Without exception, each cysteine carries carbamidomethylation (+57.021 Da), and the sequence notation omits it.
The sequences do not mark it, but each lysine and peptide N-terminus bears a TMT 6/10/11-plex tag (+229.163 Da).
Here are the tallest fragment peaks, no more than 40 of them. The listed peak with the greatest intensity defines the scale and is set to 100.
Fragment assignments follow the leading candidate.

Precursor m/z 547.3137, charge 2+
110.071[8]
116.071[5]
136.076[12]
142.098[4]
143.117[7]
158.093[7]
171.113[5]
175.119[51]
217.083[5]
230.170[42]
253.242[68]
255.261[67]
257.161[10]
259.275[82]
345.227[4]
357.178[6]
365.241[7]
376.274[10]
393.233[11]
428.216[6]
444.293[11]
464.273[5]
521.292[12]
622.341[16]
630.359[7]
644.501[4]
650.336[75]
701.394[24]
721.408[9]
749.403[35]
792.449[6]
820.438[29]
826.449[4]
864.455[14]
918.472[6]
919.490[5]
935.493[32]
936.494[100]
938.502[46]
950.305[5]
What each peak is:
136.076: imm Y
158.093: y1-NH3
175.119: y1
230.170: tag ion
257.161: y2-NH3
345.227: y3
357.178: internal AGEV
365.241: a1
393.233: b1
444.293: y4
464.273: b2
521.292: b3
622.341: a4
630.359: y6
650.336: b4
701.394: y7
721.408: a5
749.403: b5
792.449: a6
820.438: b6
Peptide: YAGEVAVR (prob. 99%)
PTMs: only the fixed ones
Chemical formula: C46[13C]4H81N12[15N]O14
Error: -0.2 ppm
Bonds covered: 7 of 7
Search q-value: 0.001
Order taken from the database: none

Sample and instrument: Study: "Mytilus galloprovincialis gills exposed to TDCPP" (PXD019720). The sample was obtained from Mytilus galloprovincialis. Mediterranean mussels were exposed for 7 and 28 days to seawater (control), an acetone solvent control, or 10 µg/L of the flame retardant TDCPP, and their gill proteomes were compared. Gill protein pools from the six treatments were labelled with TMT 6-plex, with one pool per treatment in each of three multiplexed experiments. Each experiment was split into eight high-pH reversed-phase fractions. Recorded for this sample: run type: fraction series; material: gills; mixed conditions: control, solvent control (acetone) and TDCPP 10 µg/L at 7 and 28 days; extract: high pH reversed-phase peptide fraction; fraction: fraction 2. Peptides were produced with trypsin as the protease. Recorded on LTQ Orbitrap Elite.